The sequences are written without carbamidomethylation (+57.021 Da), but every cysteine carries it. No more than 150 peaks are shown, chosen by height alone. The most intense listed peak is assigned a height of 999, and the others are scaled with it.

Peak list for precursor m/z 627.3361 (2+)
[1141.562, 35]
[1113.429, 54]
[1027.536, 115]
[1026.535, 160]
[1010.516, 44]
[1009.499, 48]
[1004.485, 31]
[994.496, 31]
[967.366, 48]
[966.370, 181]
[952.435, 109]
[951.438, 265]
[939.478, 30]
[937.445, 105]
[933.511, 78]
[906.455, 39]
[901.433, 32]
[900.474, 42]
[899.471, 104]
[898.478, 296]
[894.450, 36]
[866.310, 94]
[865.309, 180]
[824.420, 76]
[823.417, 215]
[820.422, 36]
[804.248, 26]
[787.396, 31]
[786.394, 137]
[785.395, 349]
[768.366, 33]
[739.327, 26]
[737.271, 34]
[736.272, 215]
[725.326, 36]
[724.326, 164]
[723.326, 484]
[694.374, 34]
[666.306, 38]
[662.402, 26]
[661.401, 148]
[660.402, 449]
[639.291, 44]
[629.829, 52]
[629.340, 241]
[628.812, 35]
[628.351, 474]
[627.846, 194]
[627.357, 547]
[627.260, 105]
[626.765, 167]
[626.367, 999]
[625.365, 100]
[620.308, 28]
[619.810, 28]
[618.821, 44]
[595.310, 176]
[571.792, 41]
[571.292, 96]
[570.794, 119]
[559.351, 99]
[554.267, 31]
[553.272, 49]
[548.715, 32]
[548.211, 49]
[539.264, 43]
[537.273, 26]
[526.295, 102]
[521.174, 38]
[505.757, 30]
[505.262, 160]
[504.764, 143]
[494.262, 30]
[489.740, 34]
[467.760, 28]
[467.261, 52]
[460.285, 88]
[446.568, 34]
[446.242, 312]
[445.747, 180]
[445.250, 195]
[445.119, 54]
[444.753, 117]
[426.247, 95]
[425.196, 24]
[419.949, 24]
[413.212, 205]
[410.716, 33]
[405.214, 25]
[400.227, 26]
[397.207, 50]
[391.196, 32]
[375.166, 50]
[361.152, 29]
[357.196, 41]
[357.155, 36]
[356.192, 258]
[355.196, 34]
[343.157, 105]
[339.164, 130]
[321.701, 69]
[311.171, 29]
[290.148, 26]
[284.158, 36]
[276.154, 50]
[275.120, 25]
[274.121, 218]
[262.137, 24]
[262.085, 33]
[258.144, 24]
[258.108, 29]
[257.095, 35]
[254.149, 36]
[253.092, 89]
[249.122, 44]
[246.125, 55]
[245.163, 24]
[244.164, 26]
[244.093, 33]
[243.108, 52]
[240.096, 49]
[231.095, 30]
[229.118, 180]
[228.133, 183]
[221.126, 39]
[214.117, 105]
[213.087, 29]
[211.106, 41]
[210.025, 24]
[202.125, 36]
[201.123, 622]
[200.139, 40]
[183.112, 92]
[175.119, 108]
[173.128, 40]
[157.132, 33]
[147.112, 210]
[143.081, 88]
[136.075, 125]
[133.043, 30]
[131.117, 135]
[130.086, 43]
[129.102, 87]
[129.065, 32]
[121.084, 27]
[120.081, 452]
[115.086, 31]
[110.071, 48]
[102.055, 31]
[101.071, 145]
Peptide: LNQLCVLHEK, 99%
Mods: only the fixed ones
Formula: C54H92N16O16S
Monoisotopic mass: 1252.6598 Da
Precursor mass error: -1.7 ppm
Explained intensity: 23%
Bond coverage: 9 of 9
Protein match: Albumin (ALB, P02768)
Location: 481-490
Organism: Homo sapiens
Order not fixed by the main ion series: none
Fragment assignments:
785.395: y6
898.478: y7
356.192: b3
147.112: y1
413.212: y3
228.133: b2
505.262: y8-NH3++
1026.535: y8
101.071: immonium Q
504.764: y8-H2O++
786.394: y6 M+1
339.164: b3-NH3
570.794: y9++
1027.536: y8 M+1
526.295: y4
625.365: y5
571.292: y9++ M+1
129.102: y1-H2O
276.154: y2
110.071: immonium H
618.821: parent-NH3++
130.086: y1-NH3
357.196: b3 M+1
571.792: y9++ M+2
211.106: b2-NH3
200.139: a2
768.366: y6-NH3
102.055: immonium E
787.396: y6 M+2
133.043: immonium C(cam)
258.144: y2-H2O

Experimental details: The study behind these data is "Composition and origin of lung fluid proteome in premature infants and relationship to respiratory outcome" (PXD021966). Sample origin: Homo sapiens. Sample details: material: tracheal aspirate; clinical group: intubated premature infant with lung injury. Digest: trypsin. Instrument: Q Exactive (fragmentation by HCD).